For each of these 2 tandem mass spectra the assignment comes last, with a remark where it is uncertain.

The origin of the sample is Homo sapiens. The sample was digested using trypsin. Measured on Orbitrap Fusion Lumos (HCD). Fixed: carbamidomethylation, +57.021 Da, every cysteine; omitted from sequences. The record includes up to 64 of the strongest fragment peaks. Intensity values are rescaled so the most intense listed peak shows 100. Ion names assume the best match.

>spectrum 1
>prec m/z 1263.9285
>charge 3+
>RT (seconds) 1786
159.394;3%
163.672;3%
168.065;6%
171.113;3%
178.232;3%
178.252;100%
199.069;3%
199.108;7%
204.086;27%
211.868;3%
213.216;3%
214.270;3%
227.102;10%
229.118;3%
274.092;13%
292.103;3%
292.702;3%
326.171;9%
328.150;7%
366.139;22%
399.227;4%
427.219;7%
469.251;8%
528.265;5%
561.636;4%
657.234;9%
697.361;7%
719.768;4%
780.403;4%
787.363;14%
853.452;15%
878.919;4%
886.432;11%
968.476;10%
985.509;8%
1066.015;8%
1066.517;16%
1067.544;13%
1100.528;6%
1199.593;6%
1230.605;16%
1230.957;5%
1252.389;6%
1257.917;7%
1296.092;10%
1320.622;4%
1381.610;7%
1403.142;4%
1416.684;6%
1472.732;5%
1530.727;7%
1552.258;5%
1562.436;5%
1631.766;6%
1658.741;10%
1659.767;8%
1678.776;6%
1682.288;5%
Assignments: y4 (469.25); y6 (697.36); y8 (853.45); y9 (968.48); y10 (1067.54); y11 (1230.61); y12 (1416.68); y14 (1678.78); y18++ (1066.52); y22++ (1296.09); y24++ (1403.14); y28++ (1631.77); y29++ (1682.29); b2 (199.11); b3 (328.15); b4 (427.22); b5 (528.27); b7 (787.36); b8 (886.43); b9 (985.51); b10 (1100.53); b11 (1199.59); b15 (1658.74); a2 (171.11); prec-H2O+++ (1257.92); int PE (227.10); int EV (229.12); int PEV (326.17)
Peptide: TPEVTCVVVDVSQEDPEVQFN[Deamidated]WYVDGVEVHNAK [weak] or TPEVTCVVVDVSQEDPEVQ[Deamidated]FNWYVDGVEVHNAK [very weak] or TPEVTCVVVDVSQ[Deamidated]EDPEVQFNWYVDGVEVHNAK [very weak]
The site of the modification is ambiguous.
Protein's organism: Homo sapiens

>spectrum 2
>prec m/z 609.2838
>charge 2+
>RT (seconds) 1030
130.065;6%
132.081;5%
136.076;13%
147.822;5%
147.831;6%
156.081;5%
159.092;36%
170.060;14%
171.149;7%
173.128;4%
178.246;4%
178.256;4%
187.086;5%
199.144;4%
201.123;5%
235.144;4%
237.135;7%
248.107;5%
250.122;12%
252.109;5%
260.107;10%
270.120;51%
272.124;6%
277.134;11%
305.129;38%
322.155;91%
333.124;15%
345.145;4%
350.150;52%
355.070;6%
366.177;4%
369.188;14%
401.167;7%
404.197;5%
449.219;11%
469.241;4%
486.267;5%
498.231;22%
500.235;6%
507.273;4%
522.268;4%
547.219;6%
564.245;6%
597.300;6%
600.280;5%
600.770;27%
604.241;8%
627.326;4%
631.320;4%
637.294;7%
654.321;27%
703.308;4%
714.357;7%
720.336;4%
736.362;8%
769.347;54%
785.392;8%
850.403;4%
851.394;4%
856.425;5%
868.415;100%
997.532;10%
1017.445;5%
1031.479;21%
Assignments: y2 (270.12); y3 (369.19); y4 (498.23); y5 (597.30); y6 (654.32); y7 (769.35); y8 (868.42); y9 (1031.48); b2 (350.15); b3 (449.22); b4 (564.25); b6 (720.34); y2-H2O (252.11); y6-NH3 (637.29); y8-H2O (850.40); y8-NH3 (851.39); a2 (322.16); prec-H2O++ (600.28); prec-NH3++ (600.77); int VH (237.14); int VDG (272.12); int EVH (366.18); int DGVE (401.17); imm. Y (136.08); imm. W (159.09)
Peptide: WYVDGVEVHN [very strong]
Theoretical neutral mass: 1216.5513 Da
Backbone bonds with an ion: 8 of 9